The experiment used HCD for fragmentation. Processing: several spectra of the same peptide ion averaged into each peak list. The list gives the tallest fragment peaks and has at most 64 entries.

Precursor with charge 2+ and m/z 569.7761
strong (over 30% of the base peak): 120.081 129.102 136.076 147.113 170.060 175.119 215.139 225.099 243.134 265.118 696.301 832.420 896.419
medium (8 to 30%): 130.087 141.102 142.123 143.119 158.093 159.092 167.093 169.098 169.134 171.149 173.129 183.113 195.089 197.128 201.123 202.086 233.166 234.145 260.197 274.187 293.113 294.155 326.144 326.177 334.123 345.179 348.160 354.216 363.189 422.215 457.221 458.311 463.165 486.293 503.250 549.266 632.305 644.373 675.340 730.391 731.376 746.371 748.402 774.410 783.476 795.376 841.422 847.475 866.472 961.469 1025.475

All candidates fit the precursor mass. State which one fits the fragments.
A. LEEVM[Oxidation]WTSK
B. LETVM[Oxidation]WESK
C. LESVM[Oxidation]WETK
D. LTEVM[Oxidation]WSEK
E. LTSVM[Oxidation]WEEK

B.

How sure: 0.99
Ions assigned:
y1	147.11
y2	234.15
y3	363.19
y4	549.27
y5	696.30
y6	795.38
y7	896.42
y8	1025.48
b2	243.13
y1-18	129.10
y1-17	130.09
y3-18	345.18
y5-64	632.31
y6-64	731.38
y7-64	832.42
y8-64	961.47
a2	215.14
TVM[Oxidation] internal	348.16
M[Oxidation]WE internal	463.17
imm(W)	159.09